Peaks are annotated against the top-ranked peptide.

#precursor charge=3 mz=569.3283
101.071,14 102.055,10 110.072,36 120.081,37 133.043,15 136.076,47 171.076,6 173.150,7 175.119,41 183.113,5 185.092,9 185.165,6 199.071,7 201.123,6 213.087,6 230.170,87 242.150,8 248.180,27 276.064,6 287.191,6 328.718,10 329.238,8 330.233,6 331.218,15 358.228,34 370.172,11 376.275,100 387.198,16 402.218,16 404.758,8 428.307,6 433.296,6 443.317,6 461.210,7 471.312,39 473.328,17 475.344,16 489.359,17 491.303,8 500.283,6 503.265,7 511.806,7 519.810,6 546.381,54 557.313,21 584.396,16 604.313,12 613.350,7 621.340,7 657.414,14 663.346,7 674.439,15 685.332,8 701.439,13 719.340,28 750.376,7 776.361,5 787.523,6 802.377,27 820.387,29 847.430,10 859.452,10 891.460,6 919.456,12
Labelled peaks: 376.275 y1; 489.359 y2; 546.381 y3; 674.439 y4; 787.523 y5; 287.191 b1; 402.218 b2; 503.265 b3; 604.313 b4; 719.340 b5; 820.387 b6; 919.456 b7; 657.414 y4-NH3; 802.377 b6-H2O; 891.460 a7; 101.071 immonium Q; 230.170 whole tag
Peptide candidates:
1. (tmt)-GDTTN(deam)TVLQGLK(tmt) | 0.99
Mods: a TMT 6/10/11-plex tag on the N-terminus, deamidation on N5 and a TMT 6/10/11-plex tag on K12
Matched intensity: 42%
Cleavages seen: 11 of 11

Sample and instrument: The sample analysed here came from Homo sapiens. Cross-sectional case-control study comparing the corneal stroma proteome of eyes with low versus high myopia, using lenticules removed during small incision lenticule extraction surgery. Nine eyes per group were pooled into three mixtures per group, labelled with TMT and analysed together in one multiplex split into fractions; key proteins were validated by PRM. Sample conditions: run type: fraction series; material: corneal stroma tissue (surgical lenticule); clinical group: myopia; tmt channels: low myopia (3 pools) and high myopia (3 pools); fraction: fraction 5. The protein sample was treated with trypsin for digestion. Run on Q Exactive, fragmented with HCD.